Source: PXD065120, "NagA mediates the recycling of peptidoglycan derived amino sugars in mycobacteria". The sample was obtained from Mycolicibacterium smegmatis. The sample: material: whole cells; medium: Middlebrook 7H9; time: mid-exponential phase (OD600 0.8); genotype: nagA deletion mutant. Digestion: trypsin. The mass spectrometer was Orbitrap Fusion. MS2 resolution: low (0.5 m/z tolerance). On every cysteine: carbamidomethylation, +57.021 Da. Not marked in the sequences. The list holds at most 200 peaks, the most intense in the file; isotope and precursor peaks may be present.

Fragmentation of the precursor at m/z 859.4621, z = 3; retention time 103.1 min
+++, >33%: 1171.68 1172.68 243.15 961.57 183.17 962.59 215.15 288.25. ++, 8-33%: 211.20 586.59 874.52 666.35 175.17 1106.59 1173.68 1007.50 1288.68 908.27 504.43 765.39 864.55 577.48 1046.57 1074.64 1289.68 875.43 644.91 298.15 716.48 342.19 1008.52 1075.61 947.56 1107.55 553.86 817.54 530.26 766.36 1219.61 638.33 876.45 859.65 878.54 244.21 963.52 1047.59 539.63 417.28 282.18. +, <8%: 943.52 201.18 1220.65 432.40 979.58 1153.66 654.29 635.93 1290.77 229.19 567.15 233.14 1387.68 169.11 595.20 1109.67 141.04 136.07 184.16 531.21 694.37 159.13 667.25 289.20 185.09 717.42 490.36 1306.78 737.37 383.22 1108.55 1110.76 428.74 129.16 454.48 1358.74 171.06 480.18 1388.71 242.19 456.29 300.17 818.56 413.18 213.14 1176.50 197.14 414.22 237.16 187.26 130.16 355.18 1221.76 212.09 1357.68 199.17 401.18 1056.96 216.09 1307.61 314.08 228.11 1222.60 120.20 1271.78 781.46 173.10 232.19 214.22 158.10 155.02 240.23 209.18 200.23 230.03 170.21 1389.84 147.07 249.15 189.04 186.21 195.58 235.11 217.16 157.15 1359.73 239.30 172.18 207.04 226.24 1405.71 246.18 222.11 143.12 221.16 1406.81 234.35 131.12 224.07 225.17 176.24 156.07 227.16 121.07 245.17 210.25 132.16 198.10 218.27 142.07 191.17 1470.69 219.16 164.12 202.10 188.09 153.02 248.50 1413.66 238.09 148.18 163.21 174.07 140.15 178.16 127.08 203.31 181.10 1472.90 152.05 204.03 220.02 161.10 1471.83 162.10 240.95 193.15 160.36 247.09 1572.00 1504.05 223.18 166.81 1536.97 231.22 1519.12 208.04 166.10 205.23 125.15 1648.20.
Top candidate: LEVADDQHVVLSVPLSGTWIEIR [99%]
Modifications: none | Elemental formula: C116H186N30O36 | Precursor mass error: -0.1 ppm | Backbone bonds with an ion: 17 of 22 | From protein: Fatty acid synthase (MSMEI_4637, I7GCU8) | Position in protein: 996-1018 | Protein's organism: Mycolicibacterium smegmatis
Interpreted peaks: y10 = 1171.68, y10 isotope = 1172.68, b2 = 243.15, y8 = 961.57, y8 isotope = 962.59, a2 = 215.15, y2 = 288.25, y10^2 = 586.59, y7 = 874.52, y1 = 175.17, b10 = 1106.59, b9 = 1007.50, b12-H2O = 1288.68, b9^2 = 504.43, y9 = 1074.64, b12-H2O isotope = 1289.68, y7 isotope = 875.43, b12-H2O^2 = 644.91, y5 = 716.48, b3 = 342.19, b9 isotope = 1008.52, y9 isotope = 1075.61, b10 isotope = 1107.55, b10^2 = 553.86, y6 = 817.54, y4 = 530.26, b11 = 1219.61, y3 = 417.28, y8-H2O = 943.52, b11 isotope = 1220.65, y10-H2O = 1153.66, y11^2 = 635.93, immonium W = 159.13, y5 isotope = 717.42, b12 = 1306.78, y6 isotope = 818.56, b4 = 413.18, b12 isotope = 1307.61, y1-NH3 = 158.10, y3^2 = 209.18